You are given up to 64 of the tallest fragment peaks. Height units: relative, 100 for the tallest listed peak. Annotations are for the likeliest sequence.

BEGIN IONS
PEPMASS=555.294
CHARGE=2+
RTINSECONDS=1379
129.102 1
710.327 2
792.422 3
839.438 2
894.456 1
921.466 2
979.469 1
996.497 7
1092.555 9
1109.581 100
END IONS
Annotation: y7 (839.438) | b6 (792.422) | b7 +E (921.466) | p (1109.581)
Leading candidate: NRHLRDEGL, good, 90%
PTMs: none; Elemental formula: C45H76N18O15; Monoisotopic mass: 1108.5738 Da; Cleavages seen: 3 of 8; Protein: Vesicle-associated membrane protein-associated protein A (VAPA, Q9P0L0); Location: 193-201

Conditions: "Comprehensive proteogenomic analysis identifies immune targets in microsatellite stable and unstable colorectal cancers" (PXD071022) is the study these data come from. Biological source: Homo sapiens. HLA class I immunopeptidomics of primary colorectal tumours was combined with matched RNA-seq. The aim was to find tumour-associated and aberrantly expressed tumour-specific antigens, and to test whether microsatellite-stable tumours are antigen poor compared with microsatellite-unstable ones. Each tumour gave one immunoprecipitation, injected twice. Conditions of this sample: material: primary tumor tissue (colon); clinical group: colorectal adenocarcinoma; extract: HLA class I peptides (W6/32 immunoprecipitation). Peptides analyzed as is, no protease digest. Instrument | Orbitrap Ascend.